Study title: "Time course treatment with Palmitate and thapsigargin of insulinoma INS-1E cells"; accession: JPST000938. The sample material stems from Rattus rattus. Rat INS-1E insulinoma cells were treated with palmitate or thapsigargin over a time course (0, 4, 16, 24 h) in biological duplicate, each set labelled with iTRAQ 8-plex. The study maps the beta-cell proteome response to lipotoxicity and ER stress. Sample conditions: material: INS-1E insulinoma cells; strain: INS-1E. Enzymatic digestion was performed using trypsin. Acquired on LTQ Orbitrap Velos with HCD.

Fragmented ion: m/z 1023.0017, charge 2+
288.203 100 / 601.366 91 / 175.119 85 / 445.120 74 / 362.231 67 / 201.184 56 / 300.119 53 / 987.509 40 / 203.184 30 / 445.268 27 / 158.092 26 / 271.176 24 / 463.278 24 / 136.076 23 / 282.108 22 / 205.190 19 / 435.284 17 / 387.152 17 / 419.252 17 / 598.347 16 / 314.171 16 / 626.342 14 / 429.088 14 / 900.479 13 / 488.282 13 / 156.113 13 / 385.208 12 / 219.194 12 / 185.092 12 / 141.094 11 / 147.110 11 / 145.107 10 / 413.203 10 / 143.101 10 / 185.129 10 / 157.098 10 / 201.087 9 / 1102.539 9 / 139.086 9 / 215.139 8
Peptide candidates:
1. (itraq8)-GTYTTDDSPSDIAEIR	almost certain
Mods: an iTRAQ 8-plex tag on the N-terminus
Calculated mass: 2043.9903 Da
Backbone bonds with an ion: 10 of 15
Order taken from the database: T4-D6, P9-D11, A13-E14
Fragment ions:
y(2) 288.20
y(5) 601.37
y(1) 175.12
b(1) 362.23
int DSP 300.12
y(9) 987.51
b(2)-H2O 445.27
y(1)-NH3 158.09
y(2)-NH3 271.18
b(2) 463.28
immonium Y 136.08
int DSP-H2O 282.11
a(2) 435.28
int DSPS 387.15
a(3) 598.35
int IAE 314.17
b(3) 626.34
y(8) 900.48
y(4) 488.28
int SP 185.09
int PSDI 413.20
int IA 185.13
int SP-CO 157.10
int AE 201.09
y(10) 1102.54